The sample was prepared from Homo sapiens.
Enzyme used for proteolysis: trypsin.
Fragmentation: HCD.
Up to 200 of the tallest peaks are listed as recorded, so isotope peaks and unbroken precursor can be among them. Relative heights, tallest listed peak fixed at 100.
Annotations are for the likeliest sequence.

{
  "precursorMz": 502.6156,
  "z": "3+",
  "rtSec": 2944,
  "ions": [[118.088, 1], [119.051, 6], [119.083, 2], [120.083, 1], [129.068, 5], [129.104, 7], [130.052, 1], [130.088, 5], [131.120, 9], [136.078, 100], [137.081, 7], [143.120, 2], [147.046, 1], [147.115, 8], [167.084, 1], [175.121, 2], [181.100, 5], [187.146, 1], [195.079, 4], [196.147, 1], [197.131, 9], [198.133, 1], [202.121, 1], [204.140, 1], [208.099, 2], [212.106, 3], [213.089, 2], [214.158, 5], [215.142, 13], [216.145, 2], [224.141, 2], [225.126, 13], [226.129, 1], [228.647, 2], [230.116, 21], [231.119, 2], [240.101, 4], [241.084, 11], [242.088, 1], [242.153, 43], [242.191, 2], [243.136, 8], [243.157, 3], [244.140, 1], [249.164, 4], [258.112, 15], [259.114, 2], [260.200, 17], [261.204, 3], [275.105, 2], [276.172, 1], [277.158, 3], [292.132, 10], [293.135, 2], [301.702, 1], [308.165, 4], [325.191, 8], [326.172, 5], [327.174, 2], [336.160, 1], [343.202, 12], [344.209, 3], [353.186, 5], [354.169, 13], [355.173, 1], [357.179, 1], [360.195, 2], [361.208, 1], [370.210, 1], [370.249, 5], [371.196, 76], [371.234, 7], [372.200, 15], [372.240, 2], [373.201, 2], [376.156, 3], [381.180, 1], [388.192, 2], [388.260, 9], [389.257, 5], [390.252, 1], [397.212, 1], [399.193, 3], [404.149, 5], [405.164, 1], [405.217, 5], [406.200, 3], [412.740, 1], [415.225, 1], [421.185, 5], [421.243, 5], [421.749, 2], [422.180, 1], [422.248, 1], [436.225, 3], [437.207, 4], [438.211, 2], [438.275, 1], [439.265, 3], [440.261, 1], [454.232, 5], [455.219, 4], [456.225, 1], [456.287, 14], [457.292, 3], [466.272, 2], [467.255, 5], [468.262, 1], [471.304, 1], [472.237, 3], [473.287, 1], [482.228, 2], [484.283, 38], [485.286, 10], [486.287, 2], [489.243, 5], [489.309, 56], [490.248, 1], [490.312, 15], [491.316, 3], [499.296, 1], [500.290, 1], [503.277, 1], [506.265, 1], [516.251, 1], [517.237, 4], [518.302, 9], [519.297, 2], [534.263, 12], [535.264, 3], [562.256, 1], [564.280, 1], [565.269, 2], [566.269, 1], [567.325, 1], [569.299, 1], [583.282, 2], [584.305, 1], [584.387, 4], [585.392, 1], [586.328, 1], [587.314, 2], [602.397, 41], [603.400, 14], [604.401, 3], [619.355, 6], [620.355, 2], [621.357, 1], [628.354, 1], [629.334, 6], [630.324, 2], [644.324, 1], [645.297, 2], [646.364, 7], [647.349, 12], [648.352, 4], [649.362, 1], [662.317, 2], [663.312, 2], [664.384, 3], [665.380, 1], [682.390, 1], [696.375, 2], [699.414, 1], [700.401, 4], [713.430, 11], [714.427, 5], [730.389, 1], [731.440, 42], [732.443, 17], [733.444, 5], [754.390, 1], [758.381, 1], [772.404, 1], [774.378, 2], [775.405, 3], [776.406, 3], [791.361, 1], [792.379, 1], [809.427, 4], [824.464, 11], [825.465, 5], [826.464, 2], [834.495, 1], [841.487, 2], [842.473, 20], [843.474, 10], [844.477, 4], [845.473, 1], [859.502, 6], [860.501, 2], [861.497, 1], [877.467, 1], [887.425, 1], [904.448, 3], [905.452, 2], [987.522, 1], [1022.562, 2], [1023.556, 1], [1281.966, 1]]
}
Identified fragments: 129.104 y1-H2O | 130.088 y1-NH3 | 136.078 imm(Y) | 137.081 imm(Y) isotope | 147.115 y1 | 187.146 internal LT-CO | 197.131 internal LT-H2O | 198.133 internal LT-H2O isotope | 202.121 internal TQ-CO | 212.106 internal TQ-H2O | 214.158 a2 | 215.142 internal LT | 216.145 internal LT isotope | 224.141 b2-H2O | 225.126 b2-NH3 | 226.129 b2-NH3 isotope | 230.116 internal TQ | 231.119 internal TQ isotope | 240.101 internal QE-H2O | 242.153 b2 | 242.191 y2-H2O | 243.136 internal EI | 243.157 b2 isotope | 244.140 internal EI isotope | 249.164 internal IY-CO | 258.112 internal QE | 259.114 internal QE isotope | 260.200 y2 | 261.204 y2 isotope | 277.158 internal IY | 292.132 internal YQ | 293.135 internal YQ isotope | 301.702 y5²⁺ | 343.202 a3 | 353.186 b3-H2O | 354.169 b3-NH3 | 355.173 b3-NH3 isotope | 370.249 y3-H2O | 371.196 b3 | 371.234 y3-NH3 | 372.200 b3 isotope | 372.240 y3-NH3 isotope | 373.201 b3 2nd isotope | 388.192 internal EIY-H2O | 388.260 y3 | 405.217 internal IYQ | 406.200 internal EIY | 421.243 y7-H2O²⁺ | 421.749 y7-H2O²⁺ isotope | 422.248 y7-H2O²⁺ 2nd isotope | 456.287 a4 | 457.292 a4 isotope | 466.272 b4-H2O | 467.255 b4-NH3 | 468.262 b4-NH3 isotope | 484.283 b4 | 485.286 b4 isotope | 486.287 b4 2nd isotope | 489.309 y4 | 490.312 y4 isotope | 491.316 y4 2nd isotope | 534.263 internal QEIY | 535.264 internal QEIY isotope | 584.387 y5-H2O | 585.392 y5-H2O isotope | 602.397 y5 | 603.400 y5 isotope | 604.401 y5 2nd isotope | 619.355 a5 | 620.355 a5 isotope | 621.357 a5 2nd isotope | 629.334 b5-H2O | 630.324 b5-NH3 | 647.349 b5 | 648.352 b5 isotope | 713.430 y6-H2O | 714.427 y6-H2O isotope | 731.440 y6 | 732.443 y6 isotope | 733.444 y6 2nd isotope | 758.381 b6-NH3 | 775.405 b6 | 776.406 b6 isotope | 841.487 y7-H2O | 842.473 y7-NH3 | 843.474 y7-NH3 isotope | 844.477 y7-NH3 2nd isotope | 845.473 y7-NH3 3rd isotope | 859.502 y7 | 860.501 y7 isotope | 861.497 y7 2nd isotope | 887.425 b7-NH3 | 904.448 b7 | 905.452 b7 isotope | 1022.562 y8
Matches:
1. LQEIYQELTQLK (0.98)
Molecular formula: C68H112N16O22 | Theoretical neutral mass: 1504.8137 Da | Error: +7.5 ppm | Matched intensity: 79% | Bond coverage: 10 of 11 | Neutral mass: 1504.825 Da | Order not shown by the fragments: L1-Q2